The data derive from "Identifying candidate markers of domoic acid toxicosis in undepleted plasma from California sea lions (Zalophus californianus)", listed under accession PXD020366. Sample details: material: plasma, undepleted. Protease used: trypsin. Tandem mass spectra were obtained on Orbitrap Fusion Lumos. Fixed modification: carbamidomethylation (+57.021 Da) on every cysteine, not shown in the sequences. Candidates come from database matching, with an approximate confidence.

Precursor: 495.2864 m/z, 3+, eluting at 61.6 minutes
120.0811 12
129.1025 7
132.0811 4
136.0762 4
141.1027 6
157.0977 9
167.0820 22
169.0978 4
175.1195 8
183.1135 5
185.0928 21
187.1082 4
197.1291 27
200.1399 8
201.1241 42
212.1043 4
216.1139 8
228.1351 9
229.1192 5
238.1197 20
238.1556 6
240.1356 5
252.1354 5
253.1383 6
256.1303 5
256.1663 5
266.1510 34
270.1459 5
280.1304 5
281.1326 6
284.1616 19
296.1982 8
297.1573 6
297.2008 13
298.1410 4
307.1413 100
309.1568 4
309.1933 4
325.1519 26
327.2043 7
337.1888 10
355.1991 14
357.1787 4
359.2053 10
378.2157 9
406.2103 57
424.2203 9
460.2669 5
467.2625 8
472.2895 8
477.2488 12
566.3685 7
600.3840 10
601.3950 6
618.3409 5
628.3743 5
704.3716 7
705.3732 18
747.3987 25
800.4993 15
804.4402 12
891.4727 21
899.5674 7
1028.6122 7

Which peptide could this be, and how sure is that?
DLNLEVSIKLPSR
P(correct): 99%

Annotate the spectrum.
y1+ = 175.1195, a2+ = 201.1241, y4-NH3++ = 228.1351, b2+ = 229.1192, b3-H2O+ = 325.1519, y3+ = 359.2053, y4+ = 472.2895, y5+ = 600.3840, y11++ = 628.3743, y7+ = 800.4993, y8+ = 899.5674, y9+ = 1028.6122